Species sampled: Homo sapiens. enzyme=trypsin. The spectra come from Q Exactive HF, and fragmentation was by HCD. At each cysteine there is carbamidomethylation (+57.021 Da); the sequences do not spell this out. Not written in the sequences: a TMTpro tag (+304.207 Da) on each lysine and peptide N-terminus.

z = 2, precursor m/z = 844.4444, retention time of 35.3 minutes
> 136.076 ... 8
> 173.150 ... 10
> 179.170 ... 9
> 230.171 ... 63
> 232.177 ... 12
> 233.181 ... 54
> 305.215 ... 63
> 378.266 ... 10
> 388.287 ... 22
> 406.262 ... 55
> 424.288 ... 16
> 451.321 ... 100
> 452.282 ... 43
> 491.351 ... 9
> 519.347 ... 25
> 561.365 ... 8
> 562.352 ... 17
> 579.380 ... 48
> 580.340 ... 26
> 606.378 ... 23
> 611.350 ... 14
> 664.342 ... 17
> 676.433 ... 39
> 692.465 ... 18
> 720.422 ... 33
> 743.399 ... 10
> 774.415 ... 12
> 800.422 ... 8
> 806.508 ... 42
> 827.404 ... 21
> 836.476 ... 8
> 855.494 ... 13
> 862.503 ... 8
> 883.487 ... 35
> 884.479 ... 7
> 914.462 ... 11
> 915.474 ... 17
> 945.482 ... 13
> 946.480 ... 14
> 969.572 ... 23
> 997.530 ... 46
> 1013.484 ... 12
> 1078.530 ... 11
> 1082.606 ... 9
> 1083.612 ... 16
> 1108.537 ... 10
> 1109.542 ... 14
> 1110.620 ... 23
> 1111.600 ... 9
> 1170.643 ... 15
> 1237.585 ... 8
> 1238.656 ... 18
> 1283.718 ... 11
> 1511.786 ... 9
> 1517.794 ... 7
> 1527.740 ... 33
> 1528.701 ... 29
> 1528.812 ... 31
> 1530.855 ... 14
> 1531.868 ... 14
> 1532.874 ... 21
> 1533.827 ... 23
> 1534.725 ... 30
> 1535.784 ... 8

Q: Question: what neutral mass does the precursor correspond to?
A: Take the m/z, subtract 1.00728, multiply what remains by 2, and you get 1686.874 Da.

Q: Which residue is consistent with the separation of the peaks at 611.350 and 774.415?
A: A gap of 163.065 fits tyrosine (Y), residue mass 163.063.

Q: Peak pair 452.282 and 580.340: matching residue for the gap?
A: The two peaks differ by 128.058; this matches glutamine (Q), residue mass 128.059.

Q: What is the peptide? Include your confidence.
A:
1. FQYGNYCK, almost certain, 99%

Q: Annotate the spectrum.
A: 451.321: y1, 305.215: intact tag, 452.282: b1, 580.340: b2, 424.288: a1, 611.350: y2, 946.480: y5 isotope, 1109.542: y6 isotope, 945.482: y5, 774.415: y3, 914.462: b5, 743.399: b3, 1108.537: y6, 1237.585: b7, 800.422: b4, 136.076: immonium Y